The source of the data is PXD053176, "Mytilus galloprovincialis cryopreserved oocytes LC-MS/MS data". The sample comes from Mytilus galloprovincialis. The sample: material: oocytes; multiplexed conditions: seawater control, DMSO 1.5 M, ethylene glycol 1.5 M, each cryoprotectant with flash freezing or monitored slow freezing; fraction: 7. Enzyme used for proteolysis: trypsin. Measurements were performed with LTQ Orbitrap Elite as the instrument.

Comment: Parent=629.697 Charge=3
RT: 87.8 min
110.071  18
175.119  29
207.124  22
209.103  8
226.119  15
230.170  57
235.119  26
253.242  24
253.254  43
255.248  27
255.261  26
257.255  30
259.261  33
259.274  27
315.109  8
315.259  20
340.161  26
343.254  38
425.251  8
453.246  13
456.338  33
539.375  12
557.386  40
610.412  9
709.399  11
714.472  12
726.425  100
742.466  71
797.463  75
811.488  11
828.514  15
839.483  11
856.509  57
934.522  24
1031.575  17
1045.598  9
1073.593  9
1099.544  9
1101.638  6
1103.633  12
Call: (+229.16)-ILTANNPHAPQNIVR
Probability correct: 99%
Modified residues: a TMT 6/10/11-plex tag on the N-terminus
Backbone bonds with an ion: 9 of 14
Source protein: Dynein intermediate chain 1, axonemal (MGAL_10B006669, A0A8B6GJK9)
Species: Mytilus galloprovincialis
Precursor neutral mass: 1886.069 Da
Ions assigned: imm H = 110.071; y1 = 175.119; internal PH-28 = 207.124; internal HA = 209.103; internal PQ = 226.119; tag ion = 230.170; internal PH = 235.119; a1 = 315.259; internal PQN = 340.161; b1 = 343.254; internal PQNI = 453.246; b2 = 456.338; b3-18 = 539.375; b3 = 557.386; b4-18 = 610.412; y6-17 = 709.399; a5 = 714.472; y6 = 726.425; b5 = 742.466; y7 = 797.463; a6 = 828.514; b6-17 = 839.483; b6 = 856.509; y8 = 934.522; y9 = 1031.575; b8-17 = 1073.593